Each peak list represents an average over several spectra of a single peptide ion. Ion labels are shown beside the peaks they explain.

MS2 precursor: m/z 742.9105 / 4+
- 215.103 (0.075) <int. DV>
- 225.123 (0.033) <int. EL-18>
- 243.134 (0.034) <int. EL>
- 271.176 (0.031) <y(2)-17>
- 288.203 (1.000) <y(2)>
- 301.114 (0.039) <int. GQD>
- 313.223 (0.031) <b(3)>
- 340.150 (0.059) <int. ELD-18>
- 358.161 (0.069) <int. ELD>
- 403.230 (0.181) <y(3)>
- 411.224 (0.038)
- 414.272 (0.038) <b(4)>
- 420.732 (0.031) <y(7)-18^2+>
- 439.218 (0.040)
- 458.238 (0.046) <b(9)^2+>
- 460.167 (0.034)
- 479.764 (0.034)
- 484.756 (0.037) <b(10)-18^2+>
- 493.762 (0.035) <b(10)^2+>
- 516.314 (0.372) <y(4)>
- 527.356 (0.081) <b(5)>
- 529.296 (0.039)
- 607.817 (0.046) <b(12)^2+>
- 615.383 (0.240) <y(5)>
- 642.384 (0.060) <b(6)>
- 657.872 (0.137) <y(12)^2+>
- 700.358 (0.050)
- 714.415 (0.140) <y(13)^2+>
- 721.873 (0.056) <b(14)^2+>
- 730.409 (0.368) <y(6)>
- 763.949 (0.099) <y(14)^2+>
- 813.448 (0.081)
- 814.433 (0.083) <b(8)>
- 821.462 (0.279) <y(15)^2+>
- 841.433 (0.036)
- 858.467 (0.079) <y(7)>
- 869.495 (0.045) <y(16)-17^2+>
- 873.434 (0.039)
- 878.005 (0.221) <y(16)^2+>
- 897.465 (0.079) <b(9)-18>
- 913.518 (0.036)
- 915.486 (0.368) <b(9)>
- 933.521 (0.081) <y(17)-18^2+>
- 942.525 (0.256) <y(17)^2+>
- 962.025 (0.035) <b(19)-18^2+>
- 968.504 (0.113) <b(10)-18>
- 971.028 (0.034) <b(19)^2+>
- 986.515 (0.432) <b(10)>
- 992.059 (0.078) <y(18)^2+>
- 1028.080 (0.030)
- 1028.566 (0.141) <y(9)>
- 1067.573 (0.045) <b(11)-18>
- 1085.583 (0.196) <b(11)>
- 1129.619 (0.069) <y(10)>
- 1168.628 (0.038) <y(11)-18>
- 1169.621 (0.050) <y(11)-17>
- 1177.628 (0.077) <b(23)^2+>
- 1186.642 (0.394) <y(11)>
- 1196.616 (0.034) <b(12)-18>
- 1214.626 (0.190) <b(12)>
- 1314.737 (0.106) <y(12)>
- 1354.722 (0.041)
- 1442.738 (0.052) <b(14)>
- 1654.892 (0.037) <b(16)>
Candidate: AKLTLN(+0.98)GDTAVELDVLKGTLGQDVIDIR
P(correct): 0.99
Modified residues: deamidation on N6
Elemental formula: C129H222N34O45
Monoisotopic mass: 2967.6128 Da
Residues the ladder does not order: A1-L3, G7-D8, L20-G21, I27-R28

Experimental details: organism=Escherichia coli. Fragmented by HCD.